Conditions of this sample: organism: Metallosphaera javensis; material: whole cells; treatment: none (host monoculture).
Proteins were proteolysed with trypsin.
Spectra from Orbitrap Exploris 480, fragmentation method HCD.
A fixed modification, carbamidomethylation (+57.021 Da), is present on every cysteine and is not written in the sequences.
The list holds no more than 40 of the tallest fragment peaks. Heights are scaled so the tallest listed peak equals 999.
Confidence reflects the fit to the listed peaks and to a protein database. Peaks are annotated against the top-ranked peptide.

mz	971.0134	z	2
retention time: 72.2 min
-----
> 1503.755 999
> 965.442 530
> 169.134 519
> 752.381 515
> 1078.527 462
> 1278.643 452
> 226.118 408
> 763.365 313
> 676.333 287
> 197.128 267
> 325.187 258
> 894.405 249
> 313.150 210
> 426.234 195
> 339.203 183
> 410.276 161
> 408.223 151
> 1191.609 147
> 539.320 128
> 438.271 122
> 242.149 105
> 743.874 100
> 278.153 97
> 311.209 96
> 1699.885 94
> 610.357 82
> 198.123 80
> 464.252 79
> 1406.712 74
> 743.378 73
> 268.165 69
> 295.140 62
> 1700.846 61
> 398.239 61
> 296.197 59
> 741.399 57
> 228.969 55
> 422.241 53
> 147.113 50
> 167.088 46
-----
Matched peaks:
y1: 147.11
internal PV-CO: 169.13
internal PV: 197.13
internal PQ-CO: 198.12
internal PQ: 226.12
b3: 242.15
internal GIP: 268.17
y2: 278.15
internal PQS-H2O: 295.14
a4: 311.21
internal PQS: 313.15
internal VPQ: 325.19
b4: 339.20
a5: 410.28
internal PVPQ: 422.24
internal PQSI: 426.23
b5: 438.27
y4: 464.25
internal PQSII: 539.32
internal PQSIIA: 610.36
y6: 676.33
y14-H2O^2: 743.38
y14-NH3^2: 743.87
y14^2: 752.38
y7: 763.37
y8: 894.41
y9: 965.44
y10: 1078.53
y11: 1191.61
y12: 1278.64
y13: 1406.71
y14: 1503.76
y16: 1699.89
Proposed sequence: AGIPVPQSIIAMSPDSVMK, probability 0.99
Modifications: none; Formula: C85H145N21O26S2; Calculated mass: 1940.0111 Da; Error: +0.6 ppm; Explained intensity: 94%; Bonds covered: 14 of 18; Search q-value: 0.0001; Precursor neutral mass: 1940.012 Da; Residues the ladder does not order: A1-I3, P14-D15, S16-V17